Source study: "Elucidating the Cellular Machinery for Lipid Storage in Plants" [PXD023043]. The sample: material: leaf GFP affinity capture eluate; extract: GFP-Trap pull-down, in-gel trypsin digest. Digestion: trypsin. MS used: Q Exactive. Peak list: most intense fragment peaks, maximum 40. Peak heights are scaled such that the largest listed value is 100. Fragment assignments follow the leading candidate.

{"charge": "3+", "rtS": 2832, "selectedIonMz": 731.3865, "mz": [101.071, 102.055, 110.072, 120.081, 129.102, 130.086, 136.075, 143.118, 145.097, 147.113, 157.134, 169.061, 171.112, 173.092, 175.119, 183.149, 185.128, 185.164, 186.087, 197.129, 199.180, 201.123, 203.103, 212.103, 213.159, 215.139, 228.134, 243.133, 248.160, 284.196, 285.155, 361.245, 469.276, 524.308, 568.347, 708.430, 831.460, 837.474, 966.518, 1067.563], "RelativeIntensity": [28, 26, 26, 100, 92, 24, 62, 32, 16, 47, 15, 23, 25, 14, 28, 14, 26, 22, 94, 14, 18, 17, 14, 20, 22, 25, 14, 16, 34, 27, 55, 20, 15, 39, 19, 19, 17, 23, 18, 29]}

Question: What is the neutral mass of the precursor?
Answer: Using (m/z − 1.00728) × 3, the mass is 2191.138 Da.

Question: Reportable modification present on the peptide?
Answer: Nope.

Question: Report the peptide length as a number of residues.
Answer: Length: 22 residues.

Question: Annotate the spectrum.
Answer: 101.07 is immonium Q, 102.06 is immonium E, 129.10 is y1-18, 130.09 is y1-17, 136.08 is immonium Y, 143.12 is AV-28 internal, 145.10 is TA-28 internal, 147.11 is y1, 157.13 is LA-28 internal, 169.06 is b2-17, 171.11 is AV internal, 173.09 is TA internal, 185.13 is LA internal, 185.16 is VL-28 internal, 186.09 is b2, 197.13 is LT-18 internal, 213.16 is VL internal, 215.14 is LT internal, 228.13 is QV internal, 248.16 is y2, 284.20 is VLA internal, 285.16 is b3, 361.25 is y3, 469.28 is b5, 524.31 is y4, 568.35 is b6, 708.43 is y6, 837.47 is y7, 966.52 is y8, 1067.56 is y9

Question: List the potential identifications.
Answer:
  GQVLAVVGGGDTATEEAIYLTK (0.99)

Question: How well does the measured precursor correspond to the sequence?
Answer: Against the calculated m/z of 731.3864, the error is +0.2 ppm.

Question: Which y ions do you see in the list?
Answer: y1, y2, y3, y4, y6, y7, y8 and y9.

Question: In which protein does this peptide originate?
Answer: Thioredoxin reductase (LOC104218345, A0A1U7VL85, Nicotiana sylvestris), residues 250 to 271 (shared; other genes: 2).